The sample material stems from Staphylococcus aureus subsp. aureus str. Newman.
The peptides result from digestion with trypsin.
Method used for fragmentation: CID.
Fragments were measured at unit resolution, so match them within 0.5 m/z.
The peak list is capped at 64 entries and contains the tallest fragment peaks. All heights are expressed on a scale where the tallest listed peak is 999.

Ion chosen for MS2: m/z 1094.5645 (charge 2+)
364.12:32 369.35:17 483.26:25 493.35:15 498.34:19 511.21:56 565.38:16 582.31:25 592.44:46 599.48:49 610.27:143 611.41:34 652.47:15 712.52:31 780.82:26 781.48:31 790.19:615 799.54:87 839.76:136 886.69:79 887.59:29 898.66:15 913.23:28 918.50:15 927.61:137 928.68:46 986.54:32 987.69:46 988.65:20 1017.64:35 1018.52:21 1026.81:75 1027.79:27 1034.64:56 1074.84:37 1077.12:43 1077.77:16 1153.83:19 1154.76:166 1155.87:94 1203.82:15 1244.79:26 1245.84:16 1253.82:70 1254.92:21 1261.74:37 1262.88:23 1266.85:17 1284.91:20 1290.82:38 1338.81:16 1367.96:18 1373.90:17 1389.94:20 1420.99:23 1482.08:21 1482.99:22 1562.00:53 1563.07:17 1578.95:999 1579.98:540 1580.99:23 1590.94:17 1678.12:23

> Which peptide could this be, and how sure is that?
TDFFVPNNVQVQSLTEAIR(+10) [99%]

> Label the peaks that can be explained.
y3 369.35, y5 599.48, y6 712.52, y7 799.54, y8 927.61, y9 1026.81, y10 1154.76, y11 1253.82, y14 1578.95, y14++ 790.19, y15 1678.12, y15++ 839.76, y16++ 913.23, y17++ 986.54, b3 364.12, b4 511.21, b5 610.27, b9 1034.64, b11 1261.74, b4-H2O 493.35, b5-H2O 592.44, b8-NH3 918.50, b9-NH3 1017.64, b11-NH3 1244.79, a4 483.26, b5 isotope 611.41, y8 isotope 928.68, b9-NH3 isotope 1018.52, y9 isotope 1027.79, y10 isotope 1155.87, b11-NH3 isotope 1245.84, y11 isotope 1254.92, b11 isotope 1262.88, y14 isotope 1579.98

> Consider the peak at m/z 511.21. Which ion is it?
m/z 511.21 is identified as b4, representing the first 4 residues (TDFF), charge 1+.

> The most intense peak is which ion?
That peak, m/z 1578.95, is y14: the last 14 residues (PNNVQVQSLTEAIR), charge 1+.

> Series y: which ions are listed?
y3, y5, y6, y7, y8, y9, y10, y11, y14, y15, y16 and y17.

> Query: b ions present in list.
b3, b4, b5, b9 and b11.